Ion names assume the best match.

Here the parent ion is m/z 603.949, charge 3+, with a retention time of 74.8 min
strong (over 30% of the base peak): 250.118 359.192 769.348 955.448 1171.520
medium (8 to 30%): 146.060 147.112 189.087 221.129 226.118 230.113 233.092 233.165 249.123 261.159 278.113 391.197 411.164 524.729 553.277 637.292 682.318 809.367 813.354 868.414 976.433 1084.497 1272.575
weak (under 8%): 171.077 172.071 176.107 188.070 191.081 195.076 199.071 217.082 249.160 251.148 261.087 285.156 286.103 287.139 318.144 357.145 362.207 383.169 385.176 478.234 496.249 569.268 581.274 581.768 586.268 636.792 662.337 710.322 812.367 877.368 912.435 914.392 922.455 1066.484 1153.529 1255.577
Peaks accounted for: 147.112 y1; 359.192 y3; 496.249 y4; 553.277 y5; 682.318 y6; 769.348 y7; 385.176 y7^2; 868.414 y8; 955.448 y9; 478.234 y9^2; 1084.497 y10; 1171.520 y11; 586.268 y11^2; 1272.575 y12; 636.792 y12^2; 710.322 y13^2; 278.113 b2; 391.197 b3; 1066.484 y10-H2O; 1153.529 y11-H2O; 261.087 b2-NH3; 250.118 a2; 171.077 int TS-H2O; 189.087 int TS; 199.071 int SE-H2O; 217.082 int SE; 221.129 int FT-CO; 233.165 int LF-CO; 249.123 int FT; 261.159 int LF; 362.207 int LFT; 411.164 int SEGH; 637.292 y12^2+i
Proposed peptide: NYLFTSESVSEGHPDK
Est. probability: 0.99
PTMs: none
Monoisotopic mass: 1808.8217 Da
Backbone bonds with an ion: 13 of 15
Protein match: S-adenosylmethionine synthase (metK, Q6MPK2)
Protein positions: 3-18
Species: Bdellovibrio bacteriovorus
Precursor neutral mass: 1808.825 Da

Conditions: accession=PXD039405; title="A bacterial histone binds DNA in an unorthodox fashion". For digestion, trypsin was used. Fragment ions were generated by HCD.